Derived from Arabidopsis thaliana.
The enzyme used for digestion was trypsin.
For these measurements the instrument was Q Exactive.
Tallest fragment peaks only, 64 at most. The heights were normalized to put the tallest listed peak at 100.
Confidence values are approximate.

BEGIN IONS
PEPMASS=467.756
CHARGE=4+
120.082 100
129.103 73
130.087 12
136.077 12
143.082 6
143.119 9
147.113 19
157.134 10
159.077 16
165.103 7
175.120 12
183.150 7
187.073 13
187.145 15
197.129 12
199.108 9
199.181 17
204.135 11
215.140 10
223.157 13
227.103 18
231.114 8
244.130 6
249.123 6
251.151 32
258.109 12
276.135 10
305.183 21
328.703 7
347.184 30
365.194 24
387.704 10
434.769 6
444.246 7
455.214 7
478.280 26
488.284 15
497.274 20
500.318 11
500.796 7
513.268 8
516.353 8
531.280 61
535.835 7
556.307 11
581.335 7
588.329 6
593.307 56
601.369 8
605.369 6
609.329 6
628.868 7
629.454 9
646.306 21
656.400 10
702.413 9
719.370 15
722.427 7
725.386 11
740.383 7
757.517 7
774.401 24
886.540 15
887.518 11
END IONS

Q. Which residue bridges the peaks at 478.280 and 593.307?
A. A residue mass of 115.027, that of aspartate (D), matches the observed gap of 115.027.

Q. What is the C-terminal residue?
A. Lysine, K.

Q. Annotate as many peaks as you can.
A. y1 +K at 147.11; y2 +G at 204.14; y3 +T at 305.18; y5 +PE at 531.28; y6 +D at 646.31; y7 +K at 774.40; y7²⁺ at 387.70; y8²⁺ +I at 444.25; b2 +HL at 251.15; b3 +N at 365.19; b4 +L at 478.28; b5 +D at 593.31; y1-H2O at 129.10; y1-NH3 at 130.09; y5-H2O at 513.27; y10-NH3²⁺ at 556.31; b3-H2O at 347.18; a2 at 223.16; int TG at 159.08; int PE-CO at 199.11; int PE at 227.10; int KD at 244.13; int FQ at 276.14; immonium F at 120.08

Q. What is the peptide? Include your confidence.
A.
1. HLNLDFQLIKDPETGK (confidence 0.99)

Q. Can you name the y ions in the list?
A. y1, y2, y3, y5, y6, y7 and y8.

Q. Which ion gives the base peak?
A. The peak at m/z 120.082 is assigned to immonium F, which represents the immonium ion of phenylalanine.